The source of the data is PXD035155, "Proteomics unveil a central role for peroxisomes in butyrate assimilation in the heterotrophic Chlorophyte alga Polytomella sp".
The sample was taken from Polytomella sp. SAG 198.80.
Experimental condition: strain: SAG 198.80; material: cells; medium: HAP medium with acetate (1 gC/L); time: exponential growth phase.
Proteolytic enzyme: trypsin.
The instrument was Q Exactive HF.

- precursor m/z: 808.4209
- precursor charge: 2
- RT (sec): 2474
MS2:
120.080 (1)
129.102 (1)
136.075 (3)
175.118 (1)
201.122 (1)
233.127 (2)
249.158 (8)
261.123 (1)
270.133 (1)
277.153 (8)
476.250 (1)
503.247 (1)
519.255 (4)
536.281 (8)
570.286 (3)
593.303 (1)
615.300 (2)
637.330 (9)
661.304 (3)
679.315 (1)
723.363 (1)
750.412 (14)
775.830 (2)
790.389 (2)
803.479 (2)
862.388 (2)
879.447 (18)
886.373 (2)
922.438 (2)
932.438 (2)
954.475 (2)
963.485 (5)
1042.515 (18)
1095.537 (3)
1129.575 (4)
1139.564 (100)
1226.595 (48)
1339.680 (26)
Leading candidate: LYLSPYELTPTYR 0.99
Elemental formula: C77H114N16O22
Calculated monoisotopic mass: 1614.8294 Da
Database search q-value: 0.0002
Neutral mass: 1614.827 Da
Order taken from the database: L1-Y2, P10-Y12
Identified fragments: immonium Y 136.075; y(1) 175.118; int. LS 201.122; int. PY-28 233.127; a(2) 249.158; int. PY 261.123; b(2) 277.153; int. PYEL 503.247; y(4)-17 519.255; y(4) 536.281; y(9)^2 570.286; y(5) 637.330; y(6) 750.412; y(7) 879.447; y(8) 1042.515; y(9) 1139.564; y(10) 1226.595; y(11) 1339.680